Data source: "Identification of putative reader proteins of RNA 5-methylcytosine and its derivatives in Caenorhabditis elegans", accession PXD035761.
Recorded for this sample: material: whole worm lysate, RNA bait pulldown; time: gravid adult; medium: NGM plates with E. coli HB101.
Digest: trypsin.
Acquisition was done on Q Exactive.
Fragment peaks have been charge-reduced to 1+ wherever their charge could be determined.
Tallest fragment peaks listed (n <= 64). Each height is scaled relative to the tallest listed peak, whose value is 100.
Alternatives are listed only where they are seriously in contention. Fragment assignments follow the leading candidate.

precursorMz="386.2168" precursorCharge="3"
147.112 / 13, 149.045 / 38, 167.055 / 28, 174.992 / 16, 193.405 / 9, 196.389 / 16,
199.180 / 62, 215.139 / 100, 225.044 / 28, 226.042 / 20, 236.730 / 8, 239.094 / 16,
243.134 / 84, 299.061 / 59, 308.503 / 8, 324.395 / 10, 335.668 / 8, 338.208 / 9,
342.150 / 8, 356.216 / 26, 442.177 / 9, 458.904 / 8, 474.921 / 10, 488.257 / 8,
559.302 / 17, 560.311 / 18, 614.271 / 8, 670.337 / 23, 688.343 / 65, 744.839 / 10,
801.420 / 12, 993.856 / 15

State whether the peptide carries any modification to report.
No modifications to list.

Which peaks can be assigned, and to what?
[(147.112, "y_1"), (488.257, "y_4"), (559.302, "y_5"), (688.343, "y_6"), (801.420, "y_7"), (243.134, "b_2"), (356.216, "b_3"), (670.337, "y_6-H2O"), (335.668, "y_6-H2O^2+"), (338.208, "b_3-H2O"), (215.139, "a_2")]

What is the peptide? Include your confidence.
1) LELIEAFGHK: very strong